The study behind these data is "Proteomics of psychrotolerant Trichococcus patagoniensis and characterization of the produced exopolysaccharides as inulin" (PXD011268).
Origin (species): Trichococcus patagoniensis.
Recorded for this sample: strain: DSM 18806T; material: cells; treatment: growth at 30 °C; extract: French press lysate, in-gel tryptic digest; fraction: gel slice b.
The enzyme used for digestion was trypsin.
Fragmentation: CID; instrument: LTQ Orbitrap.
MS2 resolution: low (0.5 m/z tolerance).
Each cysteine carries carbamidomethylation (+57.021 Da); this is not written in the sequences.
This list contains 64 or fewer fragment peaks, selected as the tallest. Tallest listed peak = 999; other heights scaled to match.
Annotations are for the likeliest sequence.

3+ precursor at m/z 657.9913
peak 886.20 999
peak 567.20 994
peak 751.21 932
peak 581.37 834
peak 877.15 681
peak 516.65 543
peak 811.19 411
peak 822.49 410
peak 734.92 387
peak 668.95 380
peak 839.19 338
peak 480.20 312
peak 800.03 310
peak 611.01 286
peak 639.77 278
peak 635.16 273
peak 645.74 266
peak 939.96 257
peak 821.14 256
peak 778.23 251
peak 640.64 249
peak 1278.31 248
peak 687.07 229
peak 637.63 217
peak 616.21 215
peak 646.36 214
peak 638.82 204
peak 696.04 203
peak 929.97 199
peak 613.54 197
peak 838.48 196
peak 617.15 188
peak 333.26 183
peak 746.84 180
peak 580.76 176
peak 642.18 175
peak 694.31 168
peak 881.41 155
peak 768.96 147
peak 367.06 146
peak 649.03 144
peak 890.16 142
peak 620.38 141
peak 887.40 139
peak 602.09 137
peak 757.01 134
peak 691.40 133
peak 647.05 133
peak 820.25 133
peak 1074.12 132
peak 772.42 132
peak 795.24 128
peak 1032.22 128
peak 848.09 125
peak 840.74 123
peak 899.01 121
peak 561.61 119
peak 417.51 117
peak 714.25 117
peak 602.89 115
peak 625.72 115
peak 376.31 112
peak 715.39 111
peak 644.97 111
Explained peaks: 333.26 = y3 +GTR | 480.20 = y4 +M[Oxidation] | 581.37 = y5 +T | 694.31 = y6 +I | 751.21 = y7 +G | 376.31 = y7(2+) | 822.49 = y8 +A | 516.65 = y10(2+) +PL | 567.20 = y11(2+) +T | 668.95 = y13(2+) +GF | 734.92 = y14(2+) +M | 778.23 = y15(2+) +S | 886.20 = y17(2+) +DT | 635.16 = b6 | 839.19 = b8 +GF | 1278.31 = b13 | 639.77 = b13(2+) | 746.84 = b15(2+) +IT | 821.14 = b8-H2O | 811.19 = b16-H2O(2+) or a8
First choice: SIDTSMGFTPLAGITM[Oxidation]GTR
Conf.: near certain, 99%
Other contenders: nothing close
Modified residues: oxidation on M16; Formula: C83H138N22O29S2; Bond coverage: 12 of 18; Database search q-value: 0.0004; Residues whose order the peaks leave open: S1-I2, D3-T4, G7-F8, P10-L11, G17-R19